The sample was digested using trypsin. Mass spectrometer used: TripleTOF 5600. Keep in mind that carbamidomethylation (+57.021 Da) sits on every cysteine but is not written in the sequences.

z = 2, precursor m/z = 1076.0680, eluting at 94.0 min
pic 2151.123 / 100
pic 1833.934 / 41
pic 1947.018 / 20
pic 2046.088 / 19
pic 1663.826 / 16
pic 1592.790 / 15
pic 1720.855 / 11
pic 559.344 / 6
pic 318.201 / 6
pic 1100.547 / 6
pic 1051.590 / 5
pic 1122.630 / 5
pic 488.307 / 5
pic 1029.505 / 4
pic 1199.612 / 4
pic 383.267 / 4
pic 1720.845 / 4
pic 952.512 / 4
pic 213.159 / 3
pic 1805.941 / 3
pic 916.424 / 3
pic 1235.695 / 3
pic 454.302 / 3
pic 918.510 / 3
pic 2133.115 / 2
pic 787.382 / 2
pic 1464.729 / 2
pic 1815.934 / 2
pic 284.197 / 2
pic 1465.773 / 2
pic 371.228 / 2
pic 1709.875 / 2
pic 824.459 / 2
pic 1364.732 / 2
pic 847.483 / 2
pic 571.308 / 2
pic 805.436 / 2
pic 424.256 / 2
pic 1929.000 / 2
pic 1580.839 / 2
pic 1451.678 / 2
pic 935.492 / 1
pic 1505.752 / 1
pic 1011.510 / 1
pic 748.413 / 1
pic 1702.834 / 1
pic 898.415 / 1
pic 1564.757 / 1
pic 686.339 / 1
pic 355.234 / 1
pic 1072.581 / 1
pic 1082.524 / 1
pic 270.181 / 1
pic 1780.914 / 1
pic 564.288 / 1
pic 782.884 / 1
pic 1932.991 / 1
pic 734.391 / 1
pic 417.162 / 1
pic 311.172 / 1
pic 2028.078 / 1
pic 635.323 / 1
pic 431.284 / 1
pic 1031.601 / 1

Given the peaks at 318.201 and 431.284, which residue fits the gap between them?
Measured gap 113.083 versus residue mass 113.084: a match to leucine or isoleucine (L/I).

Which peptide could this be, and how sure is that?
GVITAEDTELAVQHGAAGIIVS
Estimated confidence: 99%

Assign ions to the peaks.
y3 = 318.201 | y4 = 431.284 | y5 = 488.307 | y6 = 559.344 | y9 = 824.459 | y10 = 952.512 | y11 = 1051.590 | y12 = 1122.630 | y13 = 1235.695 | y16 = 1580.839 | y17 = 1709.875 | y18 = 1780.914 | b3 = 270.181 | b4 = 371.228 | b6 = 571.308 | b7 = 686.339 | b8 = 787.382 | b9 = 916.424 | b10 = 1029.505 | b11 = 1100.547 | b12 = 1199.612 | b14 = 1464.729 | b16 = 1592.790 | b17 = 1663.826 | b18 = 1720.845 | b19 = 1833.934 | b20 = 1947.018 | b21 = 2046.088 | y10-NH3 = 935.492 | b5-H2O = 424.256 | b9-H2O = 898.415 | b10-H2O = 1011.510 | b11-H2O = 1082.524 | b18-H2O = 1702.834 | b19-H2O = 1815.934 | b20-H2O = 1929.000 | b21-H2O = 2028.078 | a19 = 1805.941 | precursor = 2151.123 | int(VI) = 213.159 | int(LAV) = 284.197 | int(AGII) = 355.234 | int(GIIV) = 383.267 | int(TAED) = 417.162

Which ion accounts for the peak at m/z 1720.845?
m/z 1720.845 is labelled b18, which refers to the first 18 residues (GVITAEDTELAVQHGAAG), charge 1+.